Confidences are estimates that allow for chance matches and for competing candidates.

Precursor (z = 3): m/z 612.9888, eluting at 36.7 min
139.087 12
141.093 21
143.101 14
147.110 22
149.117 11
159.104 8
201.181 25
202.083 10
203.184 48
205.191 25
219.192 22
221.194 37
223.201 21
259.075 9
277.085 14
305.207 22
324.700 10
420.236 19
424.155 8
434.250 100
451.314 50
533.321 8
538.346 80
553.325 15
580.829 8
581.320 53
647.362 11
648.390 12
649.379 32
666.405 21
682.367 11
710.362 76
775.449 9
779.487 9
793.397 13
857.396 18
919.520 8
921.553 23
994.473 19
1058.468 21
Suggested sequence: [+304.2054]-EFEM[+15.9949]SNLQSK[+304.2054] 99%
Molecular formula: C65[13C]14H129N19[15N]2O26S
Cleavages seen: 8 of 9
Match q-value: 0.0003
Measured neutral mass: 1835.945 Da
Residues the ladder does not order: S5-N6
Explained peaks:
139.087 12 none
141.093 21 none
143.101 14 none
147.110 22 none
149.117 11 none
159.104 8 none
201.181 25 none
202.083 10 internal-SN
203.184 48 none
205.191 25 none
219.192 22 none
221.194 37 none
223.201 21 none
259.075 9 internal-EM[+15.9949]-H2O
277.085 14 internal-EM[+15.9949]
305.207 22 none
324.700 10 y(3)-H2O++
420.236 19 none
424.155 8 none
434.250 100 b(1)
451.314 50 y(1)
533.321 8 none
538.346 80 y(2)
553.325 15 a(2)
580.829 8 none
581.320 53 b(2)
647.362 11 none
648.390 12 y(3)-H2O
649.379 32 y(3)-NH3
666.405 21 y(3)
682.367 11 a(3)
710.362 76 b(3)
775.449 9 none
779.487 9 y(4)
793.397 13 b(4)-CH4SO
857.396 18 b(4)
919.520 8 none
921.553 23 none
994.473 19 b(6)-CH4SO
1058.468 21 b(6)

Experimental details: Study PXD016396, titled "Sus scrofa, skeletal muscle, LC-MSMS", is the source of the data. The sample derives from Sus scrofa domesticus. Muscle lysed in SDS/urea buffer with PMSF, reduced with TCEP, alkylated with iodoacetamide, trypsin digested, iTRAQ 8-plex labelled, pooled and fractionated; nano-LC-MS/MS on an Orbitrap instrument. Peptides were generated by digestion with trypsin. Instrument: Orbitrap Fusion; fragmentation: HCD.